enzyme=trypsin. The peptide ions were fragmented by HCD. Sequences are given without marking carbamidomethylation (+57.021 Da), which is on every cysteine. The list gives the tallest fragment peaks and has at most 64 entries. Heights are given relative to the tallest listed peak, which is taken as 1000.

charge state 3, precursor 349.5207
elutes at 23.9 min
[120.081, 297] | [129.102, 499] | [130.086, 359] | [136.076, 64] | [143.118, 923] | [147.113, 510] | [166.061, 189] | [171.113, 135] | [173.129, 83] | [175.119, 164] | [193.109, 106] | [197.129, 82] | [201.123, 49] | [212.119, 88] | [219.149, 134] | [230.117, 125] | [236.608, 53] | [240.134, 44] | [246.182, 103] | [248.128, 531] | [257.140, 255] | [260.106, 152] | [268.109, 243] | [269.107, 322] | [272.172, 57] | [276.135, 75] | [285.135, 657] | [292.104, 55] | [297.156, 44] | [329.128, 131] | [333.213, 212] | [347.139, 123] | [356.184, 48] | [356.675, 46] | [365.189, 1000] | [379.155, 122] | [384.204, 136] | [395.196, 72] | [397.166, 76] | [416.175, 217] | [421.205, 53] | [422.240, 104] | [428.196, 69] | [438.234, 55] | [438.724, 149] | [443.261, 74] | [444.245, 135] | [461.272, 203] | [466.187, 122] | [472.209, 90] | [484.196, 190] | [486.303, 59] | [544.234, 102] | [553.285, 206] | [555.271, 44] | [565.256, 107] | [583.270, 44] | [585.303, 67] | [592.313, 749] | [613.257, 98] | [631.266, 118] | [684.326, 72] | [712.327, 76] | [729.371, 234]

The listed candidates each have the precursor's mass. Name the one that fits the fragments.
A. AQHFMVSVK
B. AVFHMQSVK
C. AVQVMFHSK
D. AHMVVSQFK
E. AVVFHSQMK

B = AVFHMQSVK. The b and y ion matches total 3 for A, 9 for B, 3 for C, 2 for D and 3 for E.

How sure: 99%
Interpreted peaks: y1 (147.11); y2 (246.18); y3 (333.21); y4 (461.27); y5 (592.31); y6 (729.37); y6++ (365.19); y7++ (438.72); b2 (171.11); y1-H2O (129.10); y1-NH3 (130.09); y4-H2O (443.26); y4-NH3 (444.25); y6-H2O++ (356.18); y6-NH3++ (356.68); a2 (143.12); int(FH-CO) (257.14); int(MQ) (260.11); int(HM) (269.11); int(FH) (285.14); int(MQS-H2O) (329.13); int(MQS) (347.14); int(VFH) (384.20); int(HMQ) (397.17); int(FHM) (416.18); int(HMQS) (484.20); int(FHMQ) (544.23); immonium F (120.08)